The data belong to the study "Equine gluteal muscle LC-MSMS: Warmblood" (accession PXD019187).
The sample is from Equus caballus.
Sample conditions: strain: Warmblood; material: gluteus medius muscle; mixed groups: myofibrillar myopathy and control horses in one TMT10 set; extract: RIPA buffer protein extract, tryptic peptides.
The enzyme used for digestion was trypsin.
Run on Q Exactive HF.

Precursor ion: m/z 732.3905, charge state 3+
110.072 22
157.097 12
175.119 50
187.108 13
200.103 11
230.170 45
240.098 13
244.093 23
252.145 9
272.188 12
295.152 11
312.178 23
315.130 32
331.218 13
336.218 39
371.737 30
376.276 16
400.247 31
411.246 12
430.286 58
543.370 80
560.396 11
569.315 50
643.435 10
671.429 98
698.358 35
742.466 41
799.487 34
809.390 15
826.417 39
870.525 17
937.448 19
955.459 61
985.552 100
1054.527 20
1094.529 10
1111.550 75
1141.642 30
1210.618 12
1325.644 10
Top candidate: [TMT6plex]-TVLQAGADVGVEQEGTVHR, probability 0.99
Elemental formula: C90[13C]4H156N27[15N]O32 | Precursor mass error: -2.2 ppm | Intensity explained: 86% | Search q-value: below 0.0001 | Species: Equus caballus | Neutral mass: 2194.150 Da
What each peak is: immonium H = 110.072, int VG = 157.097, y1 = 175.119, int QA = 200.103, intact tag = 230.170, int GAD = 244.093, y2-NH3 = 295.152, y2 = 312.178, int QEG = 315.130, b1 = 331.218, y3 = 411.246, b2 = 430.286, b3 = 543.370, y5 = 569.315, a4 = 643.435, b4 = 671.429, y6 = 698.358, b5 = 742.466, b6 = 799.487, y7-NH3 = 809.390, y7 = 826.417, b7 = 870.525, y8-H2O = 937.448, y8 = 955.459, b8 = 985.552, y9 = 1054.527, y10-NH3 = 1094.529, y10 = 1111.550, b10 = 1141.642, y11 = 1210.618, y12 = 1325.644